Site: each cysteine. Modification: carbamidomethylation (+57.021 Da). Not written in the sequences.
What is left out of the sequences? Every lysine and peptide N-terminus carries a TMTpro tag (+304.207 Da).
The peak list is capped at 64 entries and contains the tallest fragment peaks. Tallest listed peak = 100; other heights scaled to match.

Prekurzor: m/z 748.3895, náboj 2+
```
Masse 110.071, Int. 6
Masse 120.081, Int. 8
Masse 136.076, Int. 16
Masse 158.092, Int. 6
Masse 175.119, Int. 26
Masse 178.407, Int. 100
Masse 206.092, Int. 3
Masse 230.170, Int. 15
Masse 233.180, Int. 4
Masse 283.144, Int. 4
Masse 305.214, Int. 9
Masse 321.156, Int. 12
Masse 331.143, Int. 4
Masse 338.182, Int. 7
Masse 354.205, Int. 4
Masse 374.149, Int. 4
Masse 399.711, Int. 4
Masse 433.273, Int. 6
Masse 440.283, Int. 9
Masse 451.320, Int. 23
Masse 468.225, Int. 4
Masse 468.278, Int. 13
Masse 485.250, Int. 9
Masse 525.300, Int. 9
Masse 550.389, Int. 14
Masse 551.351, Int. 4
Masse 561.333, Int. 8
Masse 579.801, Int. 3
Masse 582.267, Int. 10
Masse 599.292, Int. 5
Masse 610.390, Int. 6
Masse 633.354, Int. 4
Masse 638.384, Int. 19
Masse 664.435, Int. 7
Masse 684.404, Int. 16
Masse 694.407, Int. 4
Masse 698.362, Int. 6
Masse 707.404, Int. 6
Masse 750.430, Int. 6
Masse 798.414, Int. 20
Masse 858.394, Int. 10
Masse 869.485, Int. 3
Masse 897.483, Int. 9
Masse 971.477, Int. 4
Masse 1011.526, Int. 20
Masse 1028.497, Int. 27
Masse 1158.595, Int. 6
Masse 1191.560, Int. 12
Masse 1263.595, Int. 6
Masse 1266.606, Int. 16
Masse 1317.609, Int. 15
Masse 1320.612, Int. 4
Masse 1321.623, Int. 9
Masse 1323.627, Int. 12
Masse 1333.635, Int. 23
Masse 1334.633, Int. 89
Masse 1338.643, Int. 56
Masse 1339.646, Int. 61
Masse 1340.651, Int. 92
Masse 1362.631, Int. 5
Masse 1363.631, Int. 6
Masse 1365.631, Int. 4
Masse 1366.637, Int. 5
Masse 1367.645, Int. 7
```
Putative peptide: YGICVNFYR - 99%
Mods: only the fixed ones | Elemental formula: C63[13C]7H103N15[15N]2O17S | Precursor mass error: +2.0 ppm | Cleavages seen: 8 of 8 | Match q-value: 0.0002 | Protein: MAP kinase-activating death domain protein (MADD, Q8WXG6) | Position in protein: 91-99 | Protein's organism: Homo sapiens
Labelled peaks: 120.081 imm F; 136.076 imm Y; 158.092 y1-NH3; 175.119 y1; 305.214 tag ion; 321.156 y2-NH3; 331.143 internal GIC; 338.182 y2; 374.149 internal CVN; 440.283 a1; 468.225 y3-NH3; 468.278 b1; 485.250 y3; 525.300 b2; 582.267 y4-NH3; 599.292 y4; 610.390 a3; 638.384 b3; 698.362 y5; 798.414 b4; 858.394 y6; 869.485 a5; 897.483 b5; 971.477 y7; 1011.526 b6; 1028.497 y8; 1158.595 b7

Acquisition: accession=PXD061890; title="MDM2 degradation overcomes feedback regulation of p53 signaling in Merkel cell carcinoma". Organism: Homo sapiens. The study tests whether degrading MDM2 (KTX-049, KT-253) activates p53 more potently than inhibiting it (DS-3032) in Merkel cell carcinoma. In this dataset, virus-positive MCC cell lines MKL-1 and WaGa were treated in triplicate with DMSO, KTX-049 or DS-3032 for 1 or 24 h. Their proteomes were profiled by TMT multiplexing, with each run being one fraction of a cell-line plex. Digestion of the proteins employed trypsin. Acquisition: HCD on Orbitrap Fusion Lumos.